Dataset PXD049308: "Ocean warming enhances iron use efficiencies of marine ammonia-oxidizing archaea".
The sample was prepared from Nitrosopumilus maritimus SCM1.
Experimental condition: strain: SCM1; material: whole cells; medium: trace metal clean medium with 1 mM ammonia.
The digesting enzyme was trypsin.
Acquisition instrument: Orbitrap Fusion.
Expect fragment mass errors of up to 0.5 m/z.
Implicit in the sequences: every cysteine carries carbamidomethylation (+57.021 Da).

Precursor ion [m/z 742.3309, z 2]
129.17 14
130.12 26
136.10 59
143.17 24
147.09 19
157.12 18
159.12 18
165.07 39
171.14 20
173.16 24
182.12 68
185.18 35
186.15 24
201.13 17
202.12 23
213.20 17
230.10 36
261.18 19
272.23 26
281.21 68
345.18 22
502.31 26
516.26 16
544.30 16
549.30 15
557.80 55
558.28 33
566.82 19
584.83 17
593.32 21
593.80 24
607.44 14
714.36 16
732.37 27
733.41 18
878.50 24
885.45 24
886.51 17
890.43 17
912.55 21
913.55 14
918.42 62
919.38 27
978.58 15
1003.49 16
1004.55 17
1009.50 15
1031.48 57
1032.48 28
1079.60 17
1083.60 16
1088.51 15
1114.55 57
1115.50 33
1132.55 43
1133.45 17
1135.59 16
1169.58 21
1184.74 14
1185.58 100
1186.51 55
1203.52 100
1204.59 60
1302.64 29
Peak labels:
mz,ion
182.12,y1+ +Y
281.21,y2+ +V
230.10,b2+ +ND
345.18,b3+ +D
732.37,b6+ +YSH
918.42,b7+ +W
1031.48,b8+ +L
516.26,b8++
1132.55,b9+ +T
566.82,b9++
1203.52,b10+ +A
1302.64,b11+ +V
549.30,y5-NH3+
213.20,b2-NH3+
714.36,b6-H2O+
1114.55,b9-H2O+
1185.58,b10-H2O+
202.12,a2+
890.43,a7+
1003.49,a8+
136.10,immonium Y
159.12,immonium W
919.38,b7+ 13C
1032.48,b8+ 13C
1115.50,b9-H2O+ 13C
1133.45,b9+ 13C
1186.51,b10-H2O+ 13C
1204.59,b10+ 13C
ID: NDDYSHWLTAVY
Confidence: 0.99
Calculated monoisotopic mass: 1482.6416 Da
Mass error: +3.8 ppm
Explained intensity: 59%
Bond coverage: 8 of 11
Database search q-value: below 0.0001
Taxon: Nitrosopumilus maritimus
Order not fixed by the main ion series: N1-D2, Y4-H6